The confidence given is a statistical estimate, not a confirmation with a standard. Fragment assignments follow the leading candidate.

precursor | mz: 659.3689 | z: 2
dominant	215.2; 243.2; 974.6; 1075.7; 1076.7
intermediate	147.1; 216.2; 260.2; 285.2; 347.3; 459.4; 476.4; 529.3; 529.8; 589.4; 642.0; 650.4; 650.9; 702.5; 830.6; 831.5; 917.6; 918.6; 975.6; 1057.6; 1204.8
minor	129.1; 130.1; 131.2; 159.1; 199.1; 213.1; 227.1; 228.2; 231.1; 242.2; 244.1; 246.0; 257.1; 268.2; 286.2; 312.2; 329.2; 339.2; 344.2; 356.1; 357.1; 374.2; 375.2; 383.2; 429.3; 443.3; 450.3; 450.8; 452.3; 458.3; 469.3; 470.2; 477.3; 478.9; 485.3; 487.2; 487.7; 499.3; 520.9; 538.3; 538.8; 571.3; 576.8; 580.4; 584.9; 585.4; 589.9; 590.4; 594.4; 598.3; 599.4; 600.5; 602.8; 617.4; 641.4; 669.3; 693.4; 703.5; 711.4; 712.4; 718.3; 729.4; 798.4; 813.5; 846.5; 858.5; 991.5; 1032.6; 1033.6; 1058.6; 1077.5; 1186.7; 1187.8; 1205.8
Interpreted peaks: 129.1 is y1-H2O, 147.1 is y1, 215.2 is a2, 243.2 is b2, 260.2 is y2, 344.2 is b3, 347.3 is y3, 383.2 is b4-H2O, 458.3 is y4-H2O, 459.4 is y8^2 or y4-NH3, 470.2 is b5-H2O, 476.4 is y4, 477.3 is y4 M+1, 589.4 is y5, 598.3 is b6-H2O, 650.4 is precursor-H2O^2, 702.5 is y6, 703.5 is y6 M+1, 711.4 is b7-H2O, 729.4 is b7, 813.5 is y7-NH3, 830.6 is y7, 831.5 is y7 M+1, 917.6 is y8, 918.6 is y8 M+1, 974.6 is y9, 975.6 is y9 M+1, 1057.6 is y10-H2O, 1075.7 is y10, 1076.7 is y10 M+1, 1186.7 is y11-H2O, 1204.8 is y11, 1205.8 is y11 M+1
Peptide call: LETGSQIIESLK
Estimated confidence: 99%
Chemical formula: C57H100N14O21 | Intensity explained: 68% | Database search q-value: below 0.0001 | Organism: Nitrosopumilus maritimus | Stretches of unproven order: none

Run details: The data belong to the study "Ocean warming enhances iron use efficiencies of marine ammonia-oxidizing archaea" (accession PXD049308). Sample origin: Nitrosopumilus maritimus SCM1. Experimental condition: strain: SCM1; material: whole cells; medium: trace metal clean medium with 1 mM ammonia. The sample was digested using trypsin. What were the spectra measured on? Orbitrap Fusion. MS2 resolution: low (0.5 m/z tolerance).